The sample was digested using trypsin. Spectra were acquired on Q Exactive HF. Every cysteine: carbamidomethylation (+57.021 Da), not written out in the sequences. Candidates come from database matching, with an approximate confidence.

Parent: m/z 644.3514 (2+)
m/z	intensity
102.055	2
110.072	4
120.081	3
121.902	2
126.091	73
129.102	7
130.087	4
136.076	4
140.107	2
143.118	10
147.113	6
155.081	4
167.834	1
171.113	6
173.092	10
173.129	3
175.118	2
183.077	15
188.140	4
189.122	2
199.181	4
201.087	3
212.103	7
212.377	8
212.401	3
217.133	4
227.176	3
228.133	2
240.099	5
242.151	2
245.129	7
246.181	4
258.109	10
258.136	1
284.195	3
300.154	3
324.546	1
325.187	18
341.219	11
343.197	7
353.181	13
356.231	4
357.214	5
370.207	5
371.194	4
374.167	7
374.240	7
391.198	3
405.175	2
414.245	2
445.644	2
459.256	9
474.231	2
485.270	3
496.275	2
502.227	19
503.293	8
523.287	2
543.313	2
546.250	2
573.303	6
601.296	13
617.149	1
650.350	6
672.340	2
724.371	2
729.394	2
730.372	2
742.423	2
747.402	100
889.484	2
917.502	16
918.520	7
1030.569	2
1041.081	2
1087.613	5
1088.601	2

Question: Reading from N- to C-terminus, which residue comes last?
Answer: K, lysine.

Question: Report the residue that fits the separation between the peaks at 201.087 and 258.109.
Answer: A residue mass of 57.021, that of glycine (G), matches the observed gap of 57.022.

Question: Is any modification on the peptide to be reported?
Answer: Yes. Modification entry: acetylation on K5.

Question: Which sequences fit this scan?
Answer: EAGLK[+42.0106]PFEQVK (confident, 99%)

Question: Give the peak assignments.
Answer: {"y1 +K": 147.113, "y2 +V": 246.181, "y3 +Q": 374.240, "y5 +FE": 650.350, "y6 +P": 747.402, "y7 +K[+42.0106]": 917.502, "y7²⁺": 459.256, "y9 +GL": 1087.613, "b2 +EA": 201.087, "b3 +G": 258.109, "b4 +L": 371.194, "y1-H2O": 129.102, "y1-NH3": 130.087, "y3-H2O": 356.231, "y3-NH3": 357.214, "y4-H2O": 485.270, "y6-H2O": 729.394, "y6-NH3": 730.372, "b2-H2O": 183.077, "b3-H2O": 240.099, "b4-H2O": 353.181, "b5-H2O": 523.287, "a1": 102.055, "a2": 173.092, "a4": 343.197, "internal-GL": 171.113, "internal-PF-CO": 217.133, "internal-QV": 228.133, "internal-AGL": 242.151, "internal-PF": 245.129, "internal-LK[+42.0106]": 284.195, "internal-GLK[+42.0106]": 341.219, "internal-FEQ": 405.175, "internal-PFEQ": 502.227, "internal-PFEQV": 601.296, "imm. F": 120.081, "imm. K(ac)-NH3": 126.091, "imm. K(ac)": 143.118}

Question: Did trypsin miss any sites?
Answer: No missed sites.

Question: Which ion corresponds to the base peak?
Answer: You are looking at y6 at m/z 747.402, which corresponds to the last 6 residues (PFEQVK), charge 1+.

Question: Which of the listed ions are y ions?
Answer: y1, y2, y3, y5, y6, y7 and y9.

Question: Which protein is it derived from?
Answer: Long-chain-fatty-acid--CoA ligase 1 (Acsl1, P41216), residues 645 to 655.